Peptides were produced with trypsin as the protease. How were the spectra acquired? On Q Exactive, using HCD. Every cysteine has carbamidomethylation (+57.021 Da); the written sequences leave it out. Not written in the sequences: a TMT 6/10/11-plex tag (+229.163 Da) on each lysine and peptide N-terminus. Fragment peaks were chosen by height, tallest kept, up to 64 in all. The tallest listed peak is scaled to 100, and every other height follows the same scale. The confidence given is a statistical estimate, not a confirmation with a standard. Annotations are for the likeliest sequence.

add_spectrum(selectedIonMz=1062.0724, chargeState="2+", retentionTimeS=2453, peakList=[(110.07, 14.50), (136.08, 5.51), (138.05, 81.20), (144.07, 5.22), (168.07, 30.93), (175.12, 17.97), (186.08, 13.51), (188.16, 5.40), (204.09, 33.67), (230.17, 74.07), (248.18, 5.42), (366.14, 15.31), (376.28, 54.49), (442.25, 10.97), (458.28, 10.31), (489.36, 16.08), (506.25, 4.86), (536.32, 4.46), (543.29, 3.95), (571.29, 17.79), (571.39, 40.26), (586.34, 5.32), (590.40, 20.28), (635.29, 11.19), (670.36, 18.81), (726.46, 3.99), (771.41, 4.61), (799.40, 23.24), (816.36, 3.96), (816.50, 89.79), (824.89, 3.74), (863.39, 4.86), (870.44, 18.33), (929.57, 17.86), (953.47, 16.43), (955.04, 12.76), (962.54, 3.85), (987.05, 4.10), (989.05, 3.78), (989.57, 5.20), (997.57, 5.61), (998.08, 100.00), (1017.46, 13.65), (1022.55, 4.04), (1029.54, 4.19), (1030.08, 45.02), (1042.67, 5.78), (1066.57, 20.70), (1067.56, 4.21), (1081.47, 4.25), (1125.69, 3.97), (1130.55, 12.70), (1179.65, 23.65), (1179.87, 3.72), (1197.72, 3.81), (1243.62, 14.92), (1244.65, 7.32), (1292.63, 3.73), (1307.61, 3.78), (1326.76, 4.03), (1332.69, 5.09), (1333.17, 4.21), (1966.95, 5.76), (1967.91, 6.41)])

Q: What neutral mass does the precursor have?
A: It is 2122.130 Da, since (m/z − 1.00728) × 2 gives that value.

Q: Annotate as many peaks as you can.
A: 816.50 -> y5, 230.17 -> cleaved tag, 376.28 -> y1, 799.40 -> b5-CH4SO, 590.40 -> y3, 870.44 -> b6-CH4SO, 929.57 -> y6, 571.29 -> b3-CH4SO, 489.36 -> y2, 1017.46 -> b7-CH4SO, 1130.55 -> b8-CH4SO, 635.29 -> b3, 442.25 -> b2-CH4SO, 1042.67 -> y7, 586.34 -> y8-H2O 2+, 506.25 -> b2, 863.39 -> b5, 1081.47 -> b7, 1125.69 -> y8-CH4SO, 1307.61 -> b9

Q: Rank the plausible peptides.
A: M[Oxidation]EEVEAM[Oxidation]LLPETLK 0.99